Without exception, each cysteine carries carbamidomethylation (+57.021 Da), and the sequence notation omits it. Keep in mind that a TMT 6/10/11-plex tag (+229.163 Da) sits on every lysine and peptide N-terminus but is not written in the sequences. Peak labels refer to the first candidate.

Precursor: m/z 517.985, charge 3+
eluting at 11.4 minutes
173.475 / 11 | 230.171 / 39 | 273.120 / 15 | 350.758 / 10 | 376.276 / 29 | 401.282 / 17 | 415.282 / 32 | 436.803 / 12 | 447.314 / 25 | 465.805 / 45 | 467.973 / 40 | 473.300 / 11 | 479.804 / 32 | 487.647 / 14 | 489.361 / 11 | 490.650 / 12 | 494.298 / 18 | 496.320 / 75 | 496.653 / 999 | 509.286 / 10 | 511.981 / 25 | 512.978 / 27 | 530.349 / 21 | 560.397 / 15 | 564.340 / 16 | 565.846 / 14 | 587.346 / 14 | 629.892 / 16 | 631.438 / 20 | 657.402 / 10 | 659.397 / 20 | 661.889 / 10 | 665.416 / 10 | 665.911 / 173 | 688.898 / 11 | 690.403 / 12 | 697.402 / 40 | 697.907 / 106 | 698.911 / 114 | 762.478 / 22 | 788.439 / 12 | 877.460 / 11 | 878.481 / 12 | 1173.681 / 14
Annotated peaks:
  496.653 precursor-CH4SO³⁺
  230.171 cleaved tag
  479.804 b_4²⁺
  415.282 b_3²⁺
  376.276 y_1
  511.981 precursor-H2O³⁺
  447.314 y_2
  530.349 y_3-CH4SO
  659.397 y_4-CH4SO
  788.439 y_5-CH4SO
  350.758 b_2²⁺
Peptide matches:
1. KLEEM(ox)AK 90%
Modified residues: oxidation on M5; Calculated monoisotopic mass: 1550.9311 Da; Bonds covered: 5 of 6; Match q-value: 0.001; Precursor neutral mass: 1550.933 Da; Order not fixed by the main ion series: K1-L2

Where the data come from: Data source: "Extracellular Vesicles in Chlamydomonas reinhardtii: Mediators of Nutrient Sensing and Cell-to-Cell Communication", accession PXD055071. The sample comes from Chlamydomonas reinhardtii. Cells grown in TAP or nitrogen-free TAP under continuous light at 25 °C; extracellular vesicles isolated from culture medium and proteins analysed by LC-MS/MS on an Orbitrap Fusion. Experimental condition: material: extracellular vesicles from culture medium. The enzyme used for digestion was trypsin. For these measurements the instrument was Orbitrap Fusion and fragmentation was done by HCD.